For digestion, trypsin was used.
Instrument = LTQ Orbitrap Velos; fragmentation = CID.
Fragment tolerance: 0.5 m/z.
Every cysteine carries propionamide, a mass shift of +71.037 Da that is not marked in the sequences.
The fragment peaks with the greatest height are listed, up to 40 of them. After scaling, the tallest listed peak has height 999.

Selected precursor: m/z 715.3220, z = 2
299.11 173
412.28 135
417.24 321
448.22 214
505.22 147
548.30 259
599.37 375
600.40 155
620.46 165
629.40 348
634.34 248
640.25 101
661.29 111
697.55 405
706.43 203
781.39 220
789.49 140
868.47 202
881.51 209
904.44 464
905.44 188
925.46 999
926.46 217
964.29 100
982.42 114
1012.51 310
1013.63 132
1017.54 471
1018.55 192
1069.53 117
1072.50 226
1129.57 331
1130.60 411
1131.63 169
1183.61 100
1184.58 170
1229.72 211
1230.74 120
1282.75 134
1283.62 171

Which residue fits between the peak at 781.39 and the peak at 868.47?
Here the gap is 87.08, a match for serine (S) with its residue mass of 87.03.

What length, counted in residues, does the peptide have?
13 residues long.

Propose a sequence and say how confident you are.
GDQGFGSFWSDVK - almost certain

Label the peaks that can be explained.
448.22 -> y_4; 505.22 -> b_5; 620.46 -> y_11-18^2; 629.40 -> y_11^2; 634.34 -> y_5; 706.43 -> parent-18^2; 781.39 -> y_6; 868.47 -> y_7; 925.46 -> y_8; 926.46 -> y_8 iso1; 982.42 -> b_9; 1069.53 -> b_10; 1072.50 -> y_9; 1129.57 -> y_10; 1184.58 -> b_11; 1283.62 -> b_12